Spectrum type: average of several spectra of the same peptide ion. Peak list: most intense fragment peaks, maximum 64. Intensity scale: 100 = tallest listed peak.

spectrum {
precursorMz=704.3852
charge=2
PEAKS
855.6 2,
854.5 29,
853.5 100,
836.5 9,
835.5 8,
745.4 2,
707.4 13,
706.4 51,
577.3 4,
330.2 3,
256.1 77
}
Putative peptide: GVVLWFTGLSGSGK 60% / none of these 40%
Peak annotations:
- b3, 256.1
- y4-H2O, 330.2
- y8, 706.4
- y8 13C, 707.4
- y9-H2O, 835.5
- y9-NH3, 836.5
- y9, 853.5
- y9 13C, 854.5

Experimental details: Origin (species): Escherichia coli. MS2 fragmentation method: HCD. Fragments were measured at unit resolution, so match them within 0.5 m/z.